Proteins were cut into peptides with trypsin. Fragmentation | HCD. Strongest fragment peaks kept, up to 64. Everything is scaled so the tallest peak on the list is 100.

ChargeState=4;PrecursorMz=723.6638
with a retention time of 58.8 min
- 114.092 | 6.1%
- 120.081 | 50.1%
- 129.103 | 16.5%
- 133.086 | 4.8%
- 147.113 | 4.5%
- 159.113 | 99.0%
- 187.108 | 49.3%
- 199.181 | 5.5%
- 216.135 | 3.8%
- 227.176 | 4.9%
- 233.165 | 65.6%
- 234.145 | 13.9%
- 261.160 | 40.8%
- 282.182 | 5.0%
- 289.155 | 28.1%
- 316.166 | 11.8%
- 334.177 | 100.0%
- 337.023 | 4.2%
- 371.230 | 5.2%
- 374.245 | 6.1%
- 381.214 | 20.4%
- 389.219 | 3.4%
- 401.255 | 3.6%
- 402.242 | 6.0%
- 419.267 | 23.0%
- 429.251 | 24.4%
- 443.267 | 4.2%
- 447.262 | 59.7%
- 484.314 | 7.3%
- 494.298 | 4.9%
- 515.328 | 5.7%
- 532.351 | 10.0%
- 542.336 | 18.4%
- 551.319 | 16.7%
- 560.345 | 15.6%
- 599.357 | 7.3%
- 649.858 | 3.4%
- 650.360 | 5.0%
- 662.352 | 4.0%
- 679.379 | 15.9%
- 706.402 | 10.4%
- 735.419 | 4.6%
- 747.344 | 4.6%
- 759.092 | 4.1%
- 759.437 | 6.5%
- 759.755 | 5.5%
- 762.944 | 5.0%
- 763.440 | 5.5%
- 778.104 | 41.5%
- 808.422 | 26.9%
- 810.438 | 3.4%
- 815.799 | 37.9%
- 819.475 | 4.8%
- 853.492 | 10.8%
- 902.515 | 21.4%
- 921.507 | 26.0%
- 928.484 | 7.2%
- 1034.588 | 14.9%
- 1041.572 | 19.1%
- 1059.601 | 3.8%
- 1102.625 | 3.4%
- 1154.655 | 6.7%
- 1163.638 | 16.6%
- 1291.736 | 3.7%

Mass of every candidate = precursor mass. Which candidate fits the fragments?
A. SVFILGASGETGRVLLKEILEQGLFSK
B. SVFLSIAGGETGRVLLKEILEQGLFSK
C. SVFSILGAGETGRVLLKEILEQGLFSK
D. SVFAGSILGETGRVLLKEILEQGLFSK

Candidate A. Match counts for b and y ions: 23 for A, 19 for B, 17 for C and 18 for D.

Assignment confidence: near certain, 99%
Interpreted peaks:
ion	m/z
imm. F	120.081
y1-H2O	129.103
y1	147.113
a2	159.113
b2	187.108
internal IL-CO	199.181
y2-H2O	216.135
internal IL	227.176
internal FI-CO	233.165
y2	234.145
internal FI	261.160
b3-H2O	316.166
b3	334.177
internal LKE	371.230
internal FIL	374.245
y3	381.214
a4	419.267
b4-H2O	429.251
b4	447.262
internal LLKE	484.314
y4	494.298
a5	532.351
b5-H2O	542.336
y5	551.319
b5	560.345
b6-H2O	599.357
y6-NH3	662.352
y6	679.379
y19+++	706.402
y20+++	735.419
y21+++	759.092
y22+++	778.104
y7	808.422
y23+++	815.799
y24+++	853.492
y25+++	902.515
y8	921.507
y9	1034.588
y20++	1102.625
y10	1163.638
y11	1291.736